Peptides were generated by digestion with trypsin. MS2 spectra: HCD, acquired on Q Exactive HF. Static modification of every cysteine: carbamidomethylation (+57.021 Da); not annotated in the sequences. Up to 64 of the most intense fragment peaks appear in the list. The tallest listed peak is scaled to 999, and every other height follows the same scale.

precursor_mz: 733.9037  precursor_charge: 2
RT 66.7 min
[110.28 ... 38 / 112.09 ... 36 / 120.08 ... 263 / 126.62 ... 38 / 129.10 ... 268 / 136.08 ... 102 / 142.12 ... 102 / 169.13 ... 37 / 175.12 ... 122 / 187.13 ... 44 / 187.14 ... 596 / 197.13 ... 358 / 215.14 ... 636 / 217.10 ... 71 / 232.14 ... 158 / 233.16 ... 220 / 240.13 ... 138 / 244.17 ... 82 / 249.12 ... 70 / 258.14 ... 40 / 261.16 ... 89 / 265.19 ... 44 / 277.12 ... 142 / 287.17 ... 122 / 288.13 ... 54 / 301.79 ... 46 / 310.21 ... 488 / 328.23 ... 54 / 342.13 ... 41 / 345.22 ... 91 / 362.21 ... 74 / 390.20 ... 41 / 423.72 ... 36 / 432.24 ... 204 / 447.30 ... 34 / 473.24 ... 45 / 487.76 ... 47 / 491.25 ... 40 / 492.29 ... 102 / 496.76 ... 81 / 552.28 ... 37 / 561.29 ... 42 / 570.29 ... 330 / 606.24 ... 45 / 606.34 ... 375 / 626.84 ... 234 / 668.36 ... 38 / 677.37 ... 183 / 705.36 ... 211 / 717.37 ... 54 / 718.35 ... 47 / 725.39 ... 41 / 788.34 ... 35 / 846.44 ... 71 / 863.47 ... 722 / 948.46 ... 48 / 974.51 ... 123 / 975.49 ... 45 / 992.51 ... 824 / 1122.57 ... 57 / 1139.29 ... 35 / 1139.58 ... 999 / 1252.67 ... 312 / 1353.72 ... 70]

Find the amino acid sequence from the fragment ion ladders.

A precursor at m/z 733.9037 with charge 2+ means a neutral mass of 1465.793 Da.

From a start of water plus a proton (19.018), the y ions read from the C-terminal end:
y1 175.12: +156.10 = R
y2 232.14: +57.02 = G
y3 345.22: +113.08 = L/I
y4 492.29: +147.07 = F
y5 606.34: +114.05 = N
y7 863.47: +257.13 = a gap that could be A + W, or E + K, or R + T
y8 992.51: +129.04 = E
y9 1139.58: +147.07 = F
y10 1252.67: +113.09 = L/I
y11 1353.72: +101.05 = T
Intact peptide (MH+) less the final y ion: 113.08 = L/I

The b series is read from the N-terminus and starts from a proton (1.007):
b2 215.14: +214.13 = a gap that could be L/I + T
b3 328.23: +113.09 = L/I

So far the sequence reads LTLFE{257.13}NFLGR, with masses in place of the unread parts. L = Leu or Ile.

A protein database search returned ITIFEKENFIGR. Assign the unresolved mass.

257.13 = KE (calculated 257.138)
Its calculated mass is 1465.793 Da, and the precursor gives 1465.793.

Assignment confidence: 99%
Explained peaks:
ion	m/z
y1	175.12
y2	232.14
y3	345.22
y4	492.29
y5	606.34
y7	863.47
y7++	432.24
y8	992.51
y8++	496.76
y9	1139.58
y9++	570.29
y10	1252.67
y10++	626.84
y11	1353.72
y11++	677.37
b2	215.14
b3	328.23
b9	1122.57
y6-H2O	717.37
y6-NH3	718.35
y7-NH3	846.44
y7-NH3++	423.72
y8-H2O	974.51
y8-NH3	975.49
y8-H2O++	487.76
y9-H2O++	561.29
y11-H2O++	668.36
b2-H2O	197.13
b3-H2O	310.21
a2	187.14
precursor-NH3++	725.39
internal-IF-CO	233.16
internal-EK-H2O	240.13
internal-FE-CO	249.12
internal-EK	258.14
internal-IF	261.16
internal-FE	277.12
internal-TIF	362.21
internal-IFE	390.20
internal-TIFE	491.25
R-NH3 immonium	112.09
F immonium	120.08